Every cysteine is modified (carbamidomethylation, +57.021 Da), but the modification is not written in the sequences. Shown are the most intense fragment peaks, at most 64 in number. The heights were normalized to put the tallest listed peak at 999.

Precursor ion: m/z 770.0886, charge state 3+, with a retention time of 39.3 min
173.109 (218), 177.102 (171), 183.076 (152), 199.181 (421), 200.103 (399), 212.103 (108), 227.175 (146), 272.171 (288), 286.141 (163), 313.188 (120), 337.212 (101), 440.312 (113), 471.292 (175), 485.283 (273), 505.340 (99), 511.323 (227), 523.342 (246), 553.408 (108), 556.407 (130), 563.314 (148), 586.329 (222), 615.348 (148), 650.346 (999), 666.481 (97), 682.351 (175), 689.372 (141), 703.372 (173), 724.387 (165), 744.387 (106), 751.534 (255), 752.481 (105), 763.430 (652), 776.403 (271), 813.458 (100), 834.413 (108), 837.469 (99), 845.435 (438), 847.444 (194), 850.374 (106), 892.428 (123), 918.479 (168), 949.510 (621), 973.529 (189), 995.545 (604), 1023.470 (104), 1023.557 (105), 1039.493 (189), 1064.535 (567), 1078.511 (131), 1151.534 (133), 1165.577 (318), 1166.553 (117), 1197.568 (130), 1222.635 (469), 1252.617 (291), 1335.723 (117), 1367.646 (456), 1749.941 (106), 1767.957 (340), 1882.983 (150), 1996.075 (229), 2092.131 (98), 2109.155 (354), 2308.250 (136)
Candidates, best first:
1. AQLLDIRAPEDIKTEGSPNLK (0.99)
Formula: C100H170N28O34
Matched intensity: 26%
From protein: Rhodanese domain-containing protein (LOC112287651, A9SUK7)
Protein positions: 167-187
Order not fixed by the main ion series: A1-Q2, I6-D11, G16-S17, P18-K21
Fragment annotation: y4 = 471.292; y6 = 615.348; y7 = 744.387; y8 = 845.435; y9 = 973.529; y16 = 1767.957; y17 = 1882.983; y18 = 1996.075; y19 = 2109.155; b2 = 200.103; b3 = 313.188; b11 = 1222.635; b12 = 1335.723; y16-H2O = 1749.941; y19-NH3 = 2092.131; b2-NH3 = 183.076; p = 2308.250

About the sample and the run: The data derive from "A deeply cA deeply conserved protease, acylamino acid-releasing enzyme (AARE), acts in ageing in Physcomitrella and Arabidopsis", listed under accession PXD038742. Recorded for this sample: organism: Physcomitrella patens. Protease used: trypsin. Instrument of acquisition: Q Exactive.